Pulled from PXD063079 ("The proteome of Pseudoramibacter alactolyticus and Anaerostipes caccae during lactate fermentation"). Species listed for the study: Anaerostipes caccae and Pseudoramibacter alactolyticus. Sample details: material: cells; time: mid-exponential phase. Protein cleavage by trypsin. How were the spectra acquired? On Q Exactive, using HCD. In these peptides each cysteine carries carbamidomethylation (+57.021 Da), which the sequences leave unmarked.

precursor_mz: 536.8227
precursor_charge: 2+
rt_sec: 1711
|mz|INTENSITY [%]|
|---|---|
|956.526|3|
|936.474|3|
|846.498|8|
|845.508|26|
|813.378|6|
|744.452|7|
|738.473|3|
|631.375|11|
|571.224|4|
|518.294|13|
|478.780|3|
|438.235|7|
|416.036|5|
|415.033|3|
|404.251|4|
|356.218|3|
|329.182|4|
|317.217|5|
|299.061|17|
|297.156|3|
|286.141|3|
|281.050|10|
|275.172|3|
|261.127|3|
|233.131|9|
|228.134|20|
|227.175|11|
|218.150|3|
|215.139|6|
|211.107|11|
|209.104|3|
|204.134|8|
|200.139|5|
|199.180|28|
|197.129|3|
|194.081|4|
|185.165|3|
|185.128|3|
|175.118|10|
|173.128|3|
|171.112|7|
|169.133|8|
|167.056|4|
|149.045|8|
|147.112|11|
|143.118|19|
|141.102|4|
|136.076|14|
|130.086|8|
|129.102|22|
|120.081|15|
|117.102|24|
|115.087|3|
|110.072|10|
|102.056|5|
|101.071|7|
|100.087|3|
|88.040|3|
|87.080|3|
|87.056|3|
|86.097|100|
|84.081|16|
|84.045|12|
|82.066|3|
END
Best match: VQTLINSLGK (99%)
Chemical formula: C47H85N13O15; Calculated monoisotopic mass: 1071.6288 Da; Matched intensity: 49%; Protein: Citrate synthase (HMP0721_0552, E6MEW9); Residues: 80-89; Neutral mass: 1071.631 Da
Fragment assignments: 84.05 is Q-NH3 immonium; 84.08 is K-NH3 immonium; 86.10 is L/I immonium; 87.06 is N immonium; 101.07 is Q immonium; 129.10 is y1-H2O; 130.09 is y1-NH3; 147.11 is y1; 200.14 is a2; 204.13 is y2; 211.11 is b2-NH3; 228.13 is b2; 317.22 is y3; 329.18 is b3; 404.25 is y4; 478.78 is y9-NH3²⁺; 518.29 is y5; 631.38 is y6; 744.45 is y7; 845.51 is y8